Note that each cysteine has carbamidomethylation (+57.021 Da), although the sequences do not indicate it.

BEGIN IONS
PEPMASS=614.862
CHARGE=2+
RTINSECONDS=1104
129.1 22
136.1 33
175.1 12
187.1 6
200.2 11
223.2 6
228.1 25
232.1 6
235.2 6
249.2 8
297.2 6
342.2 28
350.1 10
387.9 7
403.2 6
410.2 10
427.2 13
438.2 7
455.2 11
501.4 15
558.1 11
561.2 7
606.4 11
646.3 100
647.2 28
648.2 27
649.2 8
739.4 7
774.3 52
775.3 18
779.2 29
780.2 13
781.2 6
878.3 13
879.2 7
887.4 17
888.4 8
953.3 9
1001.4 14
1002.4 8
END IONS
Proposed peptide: GGINIKPFQVR
How sure: high
PTMs: none; Chemical formula: C56H93N17O14; Explained intensity: 60%; Bonds covered: 6 of 10; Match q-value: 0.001; Protein match: DNA topoisomerase 2 (Top2, P15348); Residues: 328-338; Species: Drosophila melanogaster; Neutral mass: 1227.709 Da; Residues whose order the peaks leave open: P7-V10
Labelled peaks:
- 175.1: y1
- 200.2: a3
- 228.1: b3
- 342.2: b4
- 387.9: y6(2+)
- 427.2: a5
- 438.2: b5-17
- 455.2: b5
- 501.4: y8(2+)
- 558.1: y9(2+)
- 646.3: y5
- 647.2: y5 isotope
- 774.3: y6
- 775.3: y6 isotope
- 887.4: y7
- 888.4: y7 isotope
- 1001.4: y8
- 1002.4: y8 isotope

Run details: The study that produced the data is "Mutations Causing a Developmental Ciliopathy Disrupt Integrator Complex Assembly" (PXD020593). Species in the dataset: Drosophila melanogaster and Homo sapiens. The peptides result from digestion with trypsin. The spectra were recorded on Orbitrap Fusion. Fragments were measured at unit resolution, so match them within 0.5 m/z.